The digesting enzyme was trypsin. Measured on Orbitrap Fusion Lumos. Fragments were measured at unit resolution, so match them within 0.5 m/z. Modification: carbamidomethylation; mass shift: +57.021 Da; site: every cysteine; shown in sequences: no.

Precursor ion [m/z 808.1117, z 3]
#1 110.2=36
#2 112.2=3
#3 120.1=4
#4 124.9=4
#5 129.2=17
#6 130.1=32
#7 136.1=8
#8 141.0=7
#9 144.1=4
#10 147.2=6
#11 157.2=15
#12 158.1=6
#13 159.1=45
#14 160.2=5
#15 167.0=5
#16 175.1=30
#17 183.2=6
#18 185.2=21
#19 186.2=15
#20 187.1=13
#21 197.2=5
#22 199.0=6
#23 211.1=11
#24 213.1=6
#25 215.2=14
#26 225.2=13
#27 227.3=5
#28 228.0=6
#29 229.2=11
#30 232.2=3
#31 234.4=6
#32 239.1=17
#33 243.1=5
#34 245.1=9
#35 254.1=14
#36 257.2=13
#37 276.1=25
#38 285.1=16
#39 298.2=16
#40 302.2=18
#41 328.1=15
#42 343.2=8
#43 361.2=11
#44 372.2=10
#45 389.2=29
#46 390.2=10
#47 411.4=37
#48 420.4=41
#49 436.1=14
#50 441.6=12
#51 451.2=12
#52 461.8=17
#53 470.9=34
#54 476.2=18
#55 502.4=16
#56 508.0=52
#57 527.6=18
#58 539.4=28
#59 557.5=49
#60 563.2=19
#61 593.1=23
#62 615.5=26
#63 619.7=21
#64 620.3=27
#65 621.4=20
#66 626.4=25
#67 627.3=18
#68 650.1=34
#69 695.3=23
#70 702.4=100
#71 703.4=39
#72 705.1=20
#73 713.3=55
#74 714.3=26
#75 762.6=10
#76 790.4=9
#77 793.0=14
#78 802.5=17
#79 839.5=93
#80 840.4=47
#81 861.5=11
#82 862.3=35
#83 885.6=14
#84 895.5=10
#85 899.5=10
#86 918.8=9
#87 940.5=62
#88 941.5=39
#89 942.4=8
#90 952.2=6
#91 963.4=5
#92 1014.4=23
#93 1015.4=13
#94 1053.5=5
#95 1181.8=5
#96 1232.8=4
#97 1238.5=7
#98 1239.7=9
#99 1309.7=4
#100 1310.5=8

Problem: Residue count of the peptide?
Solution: A total of 23 residues.

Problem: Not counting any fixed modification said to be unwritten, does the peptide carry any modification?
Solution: No.

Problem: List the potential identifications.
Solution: {"RPTLASSWDVAGGALTHSLLLTR": "99%"}

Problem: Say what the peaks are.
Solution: {"y(1)": 175.1, "y(2)": 276.1, "y(3)": 389.2, "y(4)": 502.4, "y(5)": 615.5, "y(6)": 702.4, "y(7)": 839.5, "y(7)^2": 420.4, "y(8)": 940.5, "y(9)": 1053.5, "y(11)": 1181.8, "y(13)": 1309.7, "y(14)^2": 705.1, "y(15)^2": 762.6, "b(2)": 254.1, "b(5)": 539.4, "b(6)": 626.4, "b(7)": 713.3, "b(9)": 1014.4, "b(9)^2": 508.0, "b(10)^2": 557.5, "b(11)^2": 593.1, "b(13)^2": 650.1, "y(3)-NH3": 372.2, "b(18)-H2O^2": 895.5, "a(1)": 129.2, "immonium H": 110.2, "immonium W": 159.1, "y(3) isotope": 390.2, "y(6) isotope": 703.4, "b(7) isotope": 714.3, "y(7) isotope": 840.4, "y(8) isotope": 941.5, "b(9) isotope": 1015.4}